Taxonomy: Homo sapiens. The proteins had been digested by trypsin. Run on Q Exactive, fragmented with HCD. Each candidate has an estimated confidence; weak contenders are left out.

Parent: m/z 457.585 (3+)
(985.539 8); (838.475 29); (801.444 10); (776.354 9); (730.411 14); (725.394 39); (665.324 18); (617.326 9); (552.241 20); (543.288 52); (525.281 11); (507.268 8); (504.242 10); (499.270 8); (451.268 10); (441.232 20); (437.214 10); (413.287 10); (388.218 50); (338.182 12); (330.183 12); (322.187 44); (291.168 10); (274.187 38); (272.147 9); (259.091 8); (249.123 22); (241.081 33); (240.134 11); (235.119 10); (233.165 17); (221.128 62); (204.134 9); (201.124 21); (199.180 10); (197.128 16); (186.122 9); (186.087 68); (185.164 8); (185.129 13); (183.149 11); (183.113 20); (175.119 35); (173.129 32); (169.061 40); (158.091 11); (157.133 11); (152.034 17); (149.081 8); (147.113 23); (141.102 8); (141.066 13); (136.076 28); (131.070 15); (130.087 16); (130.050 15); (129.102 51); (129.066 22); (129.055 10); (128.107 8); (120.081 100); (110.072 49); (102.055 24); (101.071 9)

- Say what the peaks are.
  120.081 -> immonium F, 186.087 -> b2, 129.102 -> y1-H2O, 388.218 -> y4, 110.072 -> immonium H, 169.061 -> b2-NH3, 725.394 -> y7, 838.475 -> y8, 147.113 -> y1, 130.087 -> y1-NH3, 338.182 -> internal SIH, 525.281 -> y5, 158.091 -> a2, 451.268 -> internal LSIH, 291.168 -> y3, 204.134 -> y2, 186.122 -> y2-H2O, 101.071 -> immonium Q, 507.268 -> y5-H2O, 985.539 -> y9

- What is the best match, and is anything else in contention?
  GQVTFLSIHPSGK (99%)

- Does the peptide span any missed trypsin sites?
  The peptide contains none.

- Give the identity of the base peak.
  m/z 120.081 is labelled immonium F, which refers to the immonium ion of phenylalanine.